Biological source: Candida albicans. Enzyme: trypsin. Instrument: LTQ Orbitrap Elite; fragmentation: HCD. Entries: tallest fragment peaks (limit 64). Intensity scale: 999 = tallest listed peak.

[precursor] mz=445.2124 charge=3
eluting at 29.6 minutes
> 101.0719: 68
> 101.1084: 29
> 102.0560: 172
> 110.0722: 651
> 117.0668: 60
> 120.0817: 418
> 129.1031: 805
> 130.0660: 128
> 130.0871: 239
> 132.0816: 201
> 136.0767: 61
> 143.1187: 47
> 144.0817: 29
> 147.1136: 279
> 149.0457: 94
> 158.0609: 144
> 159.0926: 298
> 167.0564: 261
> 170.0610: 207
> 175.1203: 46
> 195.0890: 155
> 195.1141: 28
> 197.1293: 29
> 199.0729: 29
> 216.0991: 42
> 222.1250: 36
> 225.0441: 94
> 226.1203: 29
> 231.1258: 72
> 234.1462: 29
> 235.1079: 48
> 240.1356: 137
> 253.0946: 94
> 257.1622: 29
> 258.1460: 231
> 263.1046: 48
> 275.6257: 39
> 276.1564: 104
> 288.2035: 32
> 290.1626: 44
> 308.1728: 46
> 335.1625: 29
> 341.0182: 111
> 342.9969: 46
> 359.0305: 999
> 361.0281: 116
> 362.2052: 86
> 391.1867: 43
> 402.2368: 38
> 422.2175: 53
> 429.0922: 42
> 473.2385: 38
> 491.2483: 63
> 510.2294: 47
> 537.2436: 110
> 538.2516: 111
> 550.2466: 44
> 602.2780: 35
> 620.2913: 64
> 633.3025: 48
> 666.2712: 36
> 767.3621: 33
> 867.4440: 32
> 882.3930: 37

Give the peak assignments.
{"147.1136": "y1", "362.2052": "y3", "491.2483": "y4", "620.2913": "y5", "767.3621": "y6", "882.3930": "y7", "510.2294": "y8^2", "129.1031": "y1-H2O", "130.0871": "y1-NH3", "257.1622": "y2-H2O", "258.1460": "y2-NH3", "473.2385": "y4-H2O", "602.2780": "y5-H2O", "550.2466": "b4-NH3", "275.6257": "b4-NH3^2", "101.0719": "imm Q", "101.1084": "imm K", "102.0560": "imm E", "110.0722": "imm H", "120.0817": "imm F", "159.0926": "imm W"}

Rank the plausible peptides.
WKHDFEESQK, 0.99

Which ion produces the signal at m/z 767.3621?
Identity of m/z 767.3621: y6 - the last 6 residues (FEESQK), charge 1+.

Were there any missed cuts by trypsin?
Yes; the enzyme missed 1, after K2.